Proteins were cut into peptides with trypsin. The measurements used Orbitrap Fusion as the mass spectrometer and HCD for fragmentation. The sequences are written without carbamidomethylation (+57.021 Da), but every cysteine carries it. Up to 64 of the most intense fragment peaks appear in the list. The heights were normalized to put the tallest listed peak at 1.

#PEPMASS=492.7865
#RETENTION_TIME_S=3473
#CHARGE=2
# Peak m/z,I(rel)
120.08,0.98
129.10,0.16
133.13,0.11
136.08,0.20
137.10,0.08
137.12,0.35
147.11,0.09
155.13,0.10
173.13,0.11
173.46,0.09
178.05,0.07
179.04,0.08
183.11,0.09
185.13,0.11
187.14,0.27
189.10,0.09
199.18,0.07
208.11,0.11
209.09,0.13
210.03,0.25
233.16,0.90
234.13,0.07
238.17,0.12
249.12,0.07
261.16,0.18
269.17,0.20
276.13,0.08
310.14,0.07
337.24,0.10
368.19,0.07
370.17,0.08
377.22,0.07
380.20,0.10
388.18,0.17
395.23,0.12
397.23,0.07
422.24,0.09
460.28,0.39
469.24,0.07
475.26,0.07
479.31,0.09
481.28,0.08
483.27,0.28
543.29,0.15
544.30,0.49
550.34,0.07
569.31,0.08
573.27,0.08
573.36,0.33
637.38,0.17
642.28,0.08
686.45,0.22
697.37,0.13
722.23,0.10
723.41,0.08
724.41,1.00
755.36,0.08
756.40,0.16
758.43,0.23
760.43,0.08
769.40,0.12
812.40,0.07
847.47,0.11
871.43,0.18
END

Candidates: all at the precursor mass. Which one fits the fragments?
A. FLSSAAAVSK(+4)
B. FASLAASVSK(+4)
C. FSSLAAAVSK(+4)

FLSSAAAVSK(+4) (A). b and y ions that find a matching peak: 7 for A, 2 for B and 4 for C.

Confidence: high
Peaks accounted for: 120.08: imm(F), 133.13: y1-H2O, 233.16: a2, 238.17: y2, 261.16: b2, 337.24: y3, 479.31: y5, 550.34: y6, 637.38: y7, 724.41: y8